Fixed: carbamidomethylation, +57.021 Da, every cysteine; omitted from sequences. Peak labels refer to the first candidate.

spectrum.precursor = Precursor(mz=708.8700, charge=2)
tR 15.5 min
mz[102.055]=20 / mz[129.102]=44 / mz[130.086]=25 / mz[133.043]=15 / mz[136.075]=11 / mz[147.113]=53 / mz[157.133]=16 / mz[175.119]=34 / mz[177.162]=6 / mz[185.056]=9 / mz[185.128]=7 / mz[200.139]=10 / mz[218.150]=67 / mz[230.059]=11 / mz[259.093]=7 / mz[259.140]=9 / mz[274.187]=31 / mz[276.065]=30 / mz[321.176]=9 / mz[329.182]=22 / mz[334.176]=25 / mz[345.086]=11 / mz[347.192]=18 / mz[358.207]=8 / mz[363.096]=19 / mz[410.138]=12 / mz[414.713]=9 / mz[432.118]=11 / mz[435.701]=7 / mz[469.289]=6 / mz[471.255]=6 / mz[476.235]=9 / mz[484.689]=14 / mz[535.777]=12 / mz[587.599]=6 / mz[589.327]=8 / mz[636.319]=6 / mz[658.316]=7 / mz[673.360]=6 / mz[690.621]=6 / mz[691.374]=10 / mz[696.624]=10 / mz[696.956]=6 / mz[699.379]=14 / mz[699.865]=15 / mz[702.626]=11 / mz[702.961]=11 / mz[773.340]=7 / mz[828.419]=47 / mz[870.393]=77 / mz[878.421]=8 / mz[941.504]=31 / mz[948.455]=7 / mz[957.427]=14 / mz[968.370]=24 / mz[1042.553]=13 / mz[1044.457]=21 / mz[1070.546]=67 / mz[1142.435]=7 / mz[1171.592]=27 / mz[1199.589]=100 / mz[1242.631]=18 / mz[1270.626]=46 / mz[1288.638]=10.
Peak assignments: Imm-E at 102.055; y1-H2O at 129.102; y1-NH3 at 130.086; y1 at 147.113; a2 at 157.133; b2 at 185.128; y2-H2O at 200.139; y2 at 218.150; internal-EE at 259.093; y3-H2O at 329.182; y3 at 347.192; b7^2 at 414.713; b4 at 469.289; b8^2 at 471.255; y4 at 476.235; b9^2 at 535.777; b6 at 699.379; prec-H2O^2 at 699.865; b7 at 828.419; b8 at 941.504; y8 at 948.455; a9 at 1042.553; b9 at 1070.546; a10 at 1171.592; b10 at 1199.589; a11 at 1242.631; b11 at 1270.626
Putative peptide: AIQRTEELEEAK 99%
Molecular formula: C59H101N17O23
Monoisotopic mass: 1415.7256 Da
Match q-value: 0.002
Observed mass: 1415.725 Da
Specificity: one end was not made by the enzyme
Stretches of unproven order: A1-I2, Q3-R4, T5-E6

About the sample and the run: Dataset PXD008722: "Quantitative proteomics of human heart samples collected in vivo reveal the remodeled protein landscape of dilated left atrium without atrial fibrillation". The sample derives from Homo sapiens. The sample: material: right atrium biopsy; clinical group: mitral valve regurgitation; fraction: 5. Proteins were subjected to digestion with trypsin. Measured on Q Exactive (HCD).